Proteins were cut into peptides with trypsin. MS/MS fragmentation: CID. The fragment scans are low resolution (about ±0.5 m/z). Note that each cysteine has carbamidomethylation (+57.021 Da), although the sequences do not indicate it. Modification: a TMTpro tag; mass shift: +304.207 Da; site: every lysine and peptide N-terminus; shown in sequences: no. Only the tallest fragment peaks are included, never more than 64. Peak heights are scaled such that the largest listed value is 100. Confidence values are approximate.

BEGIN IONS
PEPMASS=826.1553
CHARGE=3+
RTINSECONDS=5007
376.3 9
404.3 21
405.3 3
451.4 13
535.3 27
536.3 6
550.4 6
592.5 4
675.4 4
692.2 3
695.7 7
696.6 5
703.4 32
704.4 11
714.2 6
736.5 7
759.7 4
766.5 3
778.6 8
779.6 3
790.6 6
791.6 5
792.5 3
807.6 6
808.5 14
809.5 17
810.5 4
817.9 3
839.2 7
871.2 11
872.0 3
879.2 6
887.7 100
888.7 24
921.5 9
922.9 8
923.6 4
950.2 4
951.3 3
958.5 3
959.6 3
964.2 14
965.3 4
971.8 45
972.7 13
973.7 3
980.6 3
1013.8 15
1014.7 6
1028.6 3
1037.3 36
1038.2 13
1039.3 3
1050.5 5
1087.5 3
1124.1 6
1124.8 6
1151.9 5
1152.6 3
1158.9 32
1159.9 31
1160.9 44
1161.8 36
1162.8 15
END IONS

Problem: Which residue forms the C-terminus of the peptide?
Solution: K, that is, lysine.

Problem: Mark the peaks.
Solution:
- 451.4: y1 +K
- 550.4: y2 +V
- 736.5: y3 +W
- 807.6: y4 +A
- 921.5: y5 +N
- 1050.5: y6 +E
- 839.2: y9²⁺ +PPK
- 887.7: y10²⁺ +P
- 922.9: y11²⁺ +A
- 971.8: y12²⁺ +P
- 1037.3: y13²⁺ +M
- 404.3: b1 +V
- 535.3: b2 +M
- 703.4: b4 +PA
- 778.6: b9²⁺
- 871.2: b11²⁺ +NA
- 964.2: b12²⁺ +W
- 1013.8: b13²⁺ +V
- 376.3: a1
- 405.3: b1 isotope
- 536.3: b2 isotope
- 704.4: b4 isotope

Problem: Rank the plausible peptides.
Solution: VMPAPPPKENAWVK
Est. probability: 0.99

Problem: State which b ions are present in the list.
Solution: b1, b2, b4, b9, b11, b12 and b13.